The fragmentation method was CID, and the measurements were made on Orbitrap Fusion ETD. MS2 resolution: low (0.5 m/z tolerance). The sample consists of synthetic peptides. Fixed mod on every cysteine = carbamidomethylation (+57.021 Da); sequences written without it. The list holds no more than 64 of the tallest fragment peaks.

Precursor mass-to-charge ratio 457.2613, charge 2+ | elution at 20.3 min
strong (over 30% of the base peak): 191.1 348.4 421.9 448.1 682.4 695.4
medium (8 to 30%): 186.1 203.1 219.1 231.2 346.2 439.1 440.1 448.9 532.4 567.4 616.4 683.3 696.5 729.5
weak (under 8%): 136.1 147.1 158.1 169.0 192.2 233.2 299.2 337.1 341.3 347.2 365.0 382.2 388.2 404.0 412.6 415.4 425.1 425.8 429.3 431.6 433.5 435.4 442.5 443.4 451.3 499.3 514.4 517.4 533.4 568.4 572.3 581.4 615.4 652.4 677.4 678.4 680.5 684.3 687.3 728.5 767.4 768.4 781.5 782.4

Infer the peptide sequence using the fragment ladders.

Precursor at m/z 457.2613 and 2+, hence neutral mass 912.508 Da.

y series (read from the C-terminus; start 19.018, water plus a proton):
y1 147.1: +128.1 = K/Q
y? 532.4: +385.3 = a stretch that the mass alone does not identify
y? 695.4: +163.0 = Y
Difference between MH+ and the last y ion: 218.1 = a gap, perhaps A + F, or A + M(+15.99), or M + S

b series read N-terminus first; origin at a proton (1.007):
b2 219.1: +218.1 = a gap, perhaps A + F, or A + M(+15.99), or M + S
b3 382.2: +163.1 = Y
b4 439.1: +56.9 = G
b5 567.4: +128.3 = K/Q
b6 680.5: +113.1 = L/I
b7 767.4: +86.9 = S
Subtract the last b ion from the whole peptide (MH+, less water): 128.1 = K/Q

Putting the steps together: <gap 218.1>YG(K/Q)LS(K/Q). This is not a full sequence. Each L may be isoleucine.

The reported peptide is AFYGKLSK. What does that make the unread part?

218.1: AF, 218.106 by calculation
Whole peptide: calculated 912.507 Da, measured 912.508.

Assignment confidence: very strong
Ions assigned: {"136.1": "Imm-Y", "147.1": "y1", "191.1": "a2", "219.1": "b2", "348.4": "y6^2+", "382.2": "b3", "421.9": "y7^2+", "439.1": "b4", "448.1": "precursor-H2O^2+", "514.4": "y5-H2O", "532.4": "y5", "533.4": "y5 13C", "567.4": "b5", "568.4": "b5 13C", "652.4": "a6", "677.4": "y6-H2O", "680.5": "b6", "695.4": "y6", "696.5": "y6 13C", "767.4": "b7", "768.4": "b7 13C"}